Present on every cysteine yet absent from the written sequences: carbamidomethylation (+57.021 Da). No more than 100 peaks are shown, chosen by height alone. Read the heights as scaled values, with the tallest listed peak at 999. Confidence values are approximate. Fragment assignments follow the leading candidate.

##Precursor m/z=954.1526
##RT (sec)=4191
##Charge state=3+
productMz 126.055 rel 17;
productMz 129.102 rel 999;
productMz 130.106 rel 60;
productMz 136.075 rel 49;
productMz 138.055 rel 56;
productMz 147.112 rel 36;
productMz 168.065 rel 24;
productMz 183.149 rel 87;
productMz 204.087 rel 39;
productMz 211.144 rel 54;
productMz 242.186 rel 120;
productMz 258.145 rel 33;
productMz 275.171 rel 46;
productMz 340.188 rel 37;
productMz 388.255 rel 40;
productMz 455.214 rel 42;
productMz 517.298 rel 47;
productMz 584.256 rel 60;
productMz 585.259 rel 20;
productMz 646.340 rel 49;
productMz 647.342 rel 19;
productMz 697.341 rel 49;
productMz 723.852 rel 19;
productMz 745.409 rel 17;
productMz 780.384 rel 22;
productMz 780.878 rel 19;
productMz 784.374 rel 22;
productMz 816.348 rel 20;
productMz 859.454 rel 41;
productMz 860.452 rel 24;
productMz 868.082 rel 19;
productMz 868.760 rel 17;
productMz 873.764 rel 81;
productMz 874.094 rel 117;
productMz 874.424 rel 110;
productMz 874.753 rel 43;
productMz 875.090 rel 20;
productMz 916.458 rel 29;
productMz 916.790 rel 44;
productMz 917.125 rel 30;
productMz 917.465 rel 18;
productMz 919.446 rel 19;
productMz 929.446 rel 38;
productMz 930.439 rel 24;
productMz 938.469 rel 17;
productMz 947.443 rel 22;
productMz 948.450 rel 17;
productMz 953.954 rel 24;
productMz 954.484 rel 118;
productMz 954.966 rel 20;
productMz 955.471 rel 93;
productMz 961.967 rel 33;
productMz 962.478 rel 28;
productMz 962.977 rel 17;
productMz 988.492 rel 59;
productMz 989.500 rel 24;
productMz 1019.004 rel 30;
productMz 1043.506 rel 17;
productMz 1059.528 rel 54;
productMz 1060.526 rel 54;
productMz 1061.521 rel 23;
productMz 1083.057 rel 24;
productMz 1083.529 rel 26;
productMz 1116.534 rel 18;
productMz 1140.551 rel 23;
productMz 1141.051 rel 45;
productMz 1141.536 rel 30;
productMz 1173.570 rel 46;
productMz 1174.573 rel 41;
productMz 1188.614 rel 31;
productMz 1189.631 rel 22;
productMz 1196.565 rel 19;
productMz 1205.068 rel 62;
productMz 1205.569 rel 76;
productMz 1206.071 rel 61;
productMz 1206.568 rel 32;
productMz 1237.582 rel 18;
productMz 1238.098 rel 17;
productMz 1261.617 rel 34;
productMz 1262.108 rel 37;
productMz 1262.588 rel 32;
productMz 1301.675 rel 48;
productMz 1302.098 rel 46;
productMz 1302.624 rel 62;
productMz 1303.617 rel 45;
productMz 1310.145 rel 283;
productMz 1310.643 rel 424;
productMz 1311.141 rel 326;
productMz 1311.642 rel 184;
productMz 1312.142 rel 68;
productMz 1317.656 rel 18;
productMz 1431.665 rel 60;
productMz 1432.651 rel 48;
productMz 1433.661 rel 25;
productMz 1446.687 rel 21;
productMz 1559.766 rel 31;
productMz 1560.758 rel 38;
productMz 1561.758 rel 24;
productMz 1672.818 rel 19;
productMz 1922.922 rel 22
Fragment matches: 129.102 y1-H2O+, 130.106 y1-H2O+ isotope, 136.075 immonium Y, 147.112 y1+, 242.186 b2+, 258.145 y2-NH3+, 275.171 y2+, 340.188 b6-NH3++, 388.255 y3+, 455.214 int. PLED, 517.298 y4+, 584.256 int. PLEDE, 585.259 int. PLEDE isotope, 646.340 y5+, 647.342 y5+ isotope, 697.341 int. PLEDEI, 745.409 y6+, 780.384 y13++, 859.454 y7+, 860.452 y7+ isotope, 873.764 y22+++, 874.094 y22+++ isotope, 874.424 y22+++ 2nd isotope, 874.753 y22+++ 3rd isotope, 916.458 y23+++, 916.790 y23+++ isotope, 917.125 y23+++ 2nd isotope, 917.465 y23+++ 3rd isotope, 961.967 y16++, 988.492 y8+, 989.500 y8+ isotope, 1059.528 y9+, 1060.526 y9+ isotope, 1061.521 y9+ 2nd isotope, 1140.551 y19++, 1141.051 y19++ isotope, 1173.570 y10+, 1174.573 y10+ isotope, 1188.614 b10+, 1196.565 y20-NH3++, 1205.068 y20++, 1205.569 y20++ isotope, 1206.071 y20++ 2nd isotope, 1206.568 y20++ 3rd isotope, 1261.617 y21++, 1262.108 y21++ isotope, 1301.675 b11+, 1302.624 y11+, 1303.617 y11+ isotope, 1310.145 y22++, 1310.643 y22++ isotope, 1311.141 y22++ 2nd isotope, 1311.642 y22++ 3rd isotope, 1431.665 y12+, 1559.766 y13+, 1560.758 y13+ isotope, 1561.758 y13+ 2nd isotope, 1672.818 y14+, 1922.922 y16+
Rank 1: IKPLEDEISYLKEENAENVEELQK, confident, 99%
Error: -1.0 ppm
Share of listed intensity explained: 78%
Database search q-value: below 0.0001
Organism: Dicentrarchus labrax
Neutral mass: 2859.436 Da
Stretches of unproven order: D6-I8, S9-Y10

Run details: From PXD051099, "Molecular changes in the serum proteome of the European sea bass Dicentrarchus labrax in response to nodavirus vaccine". The sample was obtained from Dicentrarchus labrax. Sample details: material: blood serum. The protease here was trypsin. What were the spectra measured on? Orbitrap Exploris 480.